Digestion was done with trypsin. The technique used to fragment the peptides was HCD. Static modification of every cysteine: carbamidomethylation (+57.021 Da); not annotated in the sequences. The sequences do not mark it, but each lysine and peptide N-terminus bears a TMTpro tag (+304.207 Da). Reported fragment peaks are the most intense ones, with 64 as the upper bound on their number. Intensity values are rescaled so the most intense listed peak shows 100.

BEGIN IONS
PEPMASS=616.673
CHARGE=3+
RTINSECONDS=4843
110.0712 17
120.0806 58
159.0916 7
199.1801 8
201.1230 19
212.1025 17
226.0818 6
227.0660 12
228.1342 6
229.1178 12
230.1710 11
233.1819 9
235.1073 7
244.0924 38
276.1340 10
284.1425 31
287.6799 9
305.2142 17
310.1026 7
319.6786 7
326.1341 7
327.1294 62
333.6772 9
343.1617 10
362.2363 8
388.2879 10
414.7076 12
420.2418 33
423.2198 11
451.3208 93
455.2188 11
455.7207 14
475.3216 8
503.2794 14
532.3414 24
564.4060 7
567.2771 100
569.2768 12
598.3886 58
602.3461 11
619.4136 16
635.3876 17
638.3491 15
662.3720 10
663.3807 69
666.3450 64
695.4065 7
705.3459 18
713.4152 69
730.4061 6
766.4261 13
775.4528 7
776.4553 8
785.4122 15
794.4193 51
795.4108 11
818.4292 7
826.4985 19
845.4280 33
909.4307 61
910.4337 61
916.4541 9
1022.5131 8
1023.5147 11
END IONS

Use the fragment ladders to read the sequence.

Taking the precursor at m/z 616.673 with its charge of 3+, we get a neutral mass of 1846.997 Da.

y series, read from the C-terminus, starting from water plus a proton (19.018):
y1 451.3208: +432.3030 = K(+304.21)
y2 598.3886: +147.0678 = F
y3 713.4152: +115.0266 = D
y4 826.4985: +113.0833 = L/I
MH+ - last y ion: 1021.51 = an unassigned stretch

Here is the b series, read from the N-terminus and starting from a proton (1.007):
b1 420.2418: +419.2345 = D with the terminal +304.21
b2 567.2771: +147.0353 = M(+15.99)
b3 666.3450: +99.0679 = V
b5 909.4307: +243.0857 = a gap that may be D + Q, or E + N, or G + W (this step gives no order)
b6 1022.5131: +113.0824 = L/I

Together the steps give DM[+15.9949]V(243.0857 Da)LLDFK, with each open stretch written as its mass. Mass does not tell L from I, so L stands for either.

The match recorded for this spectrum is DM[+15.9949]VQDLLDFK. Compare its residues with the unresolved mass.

- QD: calculated 243.086, observed 243.0857
Calculated mass 1847.000 Da; observed 1846.997 Da.

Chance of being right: 99%
Annotated peaks: b2 at 567.28; y1 at 451.32; y3 at 713.42; b3 at 666.35; b5 isotope at 910.43; b5 at 909.43; immonium F at 120.08; y2 at 598.39; internal QD at 244.09; b1 at 420.24; b5-CH4SO at 845.43; y4 at 826.50; internal DL-CO at 201.12; whole tag at 305.21; a3 at 638.35; b2-CH4SO at 503.28; internal DL at 229.12; b3-CH4SO at 602.35; internal VQD at 343.16; b6 at 1022.51; y3-H2O at 695.41; internal VQ at 228.13; b4-CH4SO at 730.41